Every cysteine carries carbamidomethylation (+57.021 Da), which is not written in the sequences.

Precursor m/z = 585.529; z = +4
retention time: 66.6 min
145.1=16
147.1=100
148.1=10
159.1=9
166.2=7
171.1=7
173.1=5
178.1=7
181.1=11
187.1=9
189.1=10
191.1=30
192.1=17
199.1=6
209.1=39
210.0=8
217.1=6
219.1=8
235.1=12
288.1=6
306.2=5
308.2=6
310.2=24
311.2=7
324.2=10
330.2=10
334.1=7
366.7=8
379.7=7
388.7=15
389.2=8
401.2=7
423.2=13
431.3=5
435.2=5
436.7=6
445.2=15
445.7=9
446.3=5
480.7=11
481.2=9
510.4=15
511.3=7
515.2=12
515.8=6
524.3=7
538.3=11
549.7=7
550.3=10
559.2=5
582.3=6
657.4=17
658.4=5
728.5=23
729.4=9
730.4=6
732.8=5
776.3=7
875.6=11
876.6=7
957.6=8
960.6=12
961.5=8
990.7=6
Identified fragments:
y1 +K 147.1
y2 +Y 310.2
y4 +SL 510.4
y5 +F 657.4
y6 +A 728.5
y7 +F 875.6
y8 +D 990.7
b2 +AH 209.1
b3 +V 308.2
b5 +DD 538.3
b7 +HT 776.3
b7^2 388.7
b9 +LA 960.6
b9^2 480.7
b10^2 +S 524.3
b14^2 732.8
b2-18 191.1
a2 181.1
b4 or y3 423.2
y5 M+1 658.4
y6 M+1 729.4
y7 M+1 876.6
b9 M+1 961.5
Best match: AHVDDHTLASSNTDFAFSLYK
How sure: 0.99
PTMs: none | Chemical formula: C104H151N27O35 | Calculated mass: 2338.0866 Da | Backbone bonds with an ion: 13 of 20 | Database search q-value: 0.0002 | Precursor neutral mass: 2338.087 Da

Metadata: Digestion protease: trypsin. Fragmentation: HCD. The fragment scans are low resolution (about ±0.5 m/z).